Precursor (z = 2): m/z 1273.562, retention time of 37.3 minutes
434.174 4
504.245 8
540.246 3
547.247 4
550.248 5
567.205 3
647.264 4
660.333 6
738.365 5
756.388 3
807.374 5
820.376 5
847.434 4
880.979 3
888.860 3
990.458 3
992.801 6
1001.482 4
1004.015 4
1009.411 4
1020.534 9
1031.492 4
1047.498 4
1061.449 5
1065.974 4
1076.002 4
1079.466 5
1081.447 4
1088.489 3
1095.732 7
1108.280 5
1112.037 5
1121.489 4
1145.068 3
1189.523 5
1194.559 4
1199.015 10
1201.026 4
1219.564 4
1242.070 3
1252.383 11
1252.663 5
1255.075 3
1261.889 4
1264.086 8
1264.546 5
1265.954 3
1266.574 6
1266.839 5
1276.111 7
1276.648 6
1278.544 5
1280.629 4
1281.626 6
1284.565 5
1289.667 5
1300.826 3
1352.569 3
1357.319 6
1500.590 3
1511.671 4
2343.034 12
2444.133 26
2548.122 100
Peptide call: VAYTDDGLVIM(+15.99)GSEAGMC(+57.02)GVEEAR
Probability: 90%
Molecular formula: C104H168N28O40S3 | Theoretical neutral mass: 2545.1135 Da | Matched intensity: 12% | Bonds covered: 6 of 23 | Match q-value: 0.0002 | Neutral mass: 2545.109 Da | Order not shown by the fragments: V1-D5, D6-M11, G12-E14, A15-M17, G19-V20, E21-R24
Assignments:
* 504.245 = y4+
* 660.333 = y6+
* 820.376 = y7+
* 1079.466 = y10+
* 1352.569 = y13+
* 550.248 = b5+
* 1194.559 = b11+
* 1061.449 = y10-H2O+
* 647.264 = b6-H2O+
* 1264.546 = p-H2O++

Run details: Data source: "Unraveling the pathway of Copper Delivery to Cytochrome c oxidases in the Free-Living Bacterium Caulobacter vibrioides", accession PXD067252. The sample originates from Caulobacter vibrioides NA1000. Conditions of this sample: strain: NA1000; material: whole cells. Proteins were proteolysed with trypsin. Acquisition instrument: timsTOF Pro.